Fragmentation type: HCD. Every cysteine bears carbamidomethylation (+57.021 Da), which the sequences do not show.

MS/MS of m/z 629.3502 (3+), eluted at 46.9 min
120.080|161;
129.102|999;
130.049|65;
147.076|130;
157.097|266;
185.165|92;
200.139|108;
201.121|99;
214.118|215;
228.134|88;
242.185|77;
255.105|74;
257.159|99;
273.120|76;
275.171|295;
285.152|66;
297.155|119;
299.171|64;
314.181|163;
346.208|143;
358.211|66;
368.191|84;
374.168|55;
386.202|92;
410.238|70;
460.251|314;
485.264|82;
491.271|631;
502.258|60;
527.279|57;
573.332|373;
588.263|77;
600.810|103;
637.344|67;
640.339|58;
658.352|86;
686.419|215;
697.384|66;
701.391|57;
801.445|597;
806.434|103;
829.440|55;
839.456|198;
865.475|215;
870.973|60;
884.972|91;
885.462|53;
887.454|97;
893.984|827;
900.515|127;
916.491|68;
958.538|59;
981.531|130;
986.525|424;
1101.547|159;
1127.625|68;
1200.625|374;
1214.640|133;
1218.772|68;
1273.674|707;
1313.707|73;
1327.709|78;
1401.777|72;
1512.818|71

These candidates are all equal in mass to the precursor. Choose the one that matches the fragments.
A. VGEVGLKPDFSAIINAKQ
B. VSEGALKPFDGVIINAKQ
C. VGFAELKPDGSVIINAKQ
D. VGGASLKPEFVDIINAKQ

D: VGGASLKPEFVDIINAKQ. The b and y ions that match come to 13 for A, 12 for B, 14 for C and 24 for D.

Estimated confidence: 99%
Annotation: 120.08 (imm(F)), 129.10 (a2), 130.05 (y1-NH3), 147.08 (y1), 157.10 (b2), 200.14 (int(AK)), 201.12 (int(SL)), 214.12 (b3), 228.13 (int(IN)), 242.19 (int(LK)), 257.16 (y2-H2O), 273.12 (int(GGAS)), 275.17 (y2), 285.15 (b4), 299.17 (int(INA)), 314.18 (int(NAK)), 346.21 (y3), 374.17 (int(PEF)), 460.25 (y4), 485.26 (b6), 573.33 (y5), 588.26 (int(PEFVD)), 600.81 (b12++), 637.34 (y11++), 686.42 (y6), 701.39 (y12++), 801.45 (y7), 806.43 (b16++), 839.46 (b9), 865.48 (y16++), 884.97 (y17-H2O++), 885.46 (y17-NH3++), 893.98 (y17++), 900.52 (y8), 958.54 (a10), 986.53 (b10), 1200.63 (b12), 1273.67 (y11), 1313.71 (b13), 1401.78 (y12)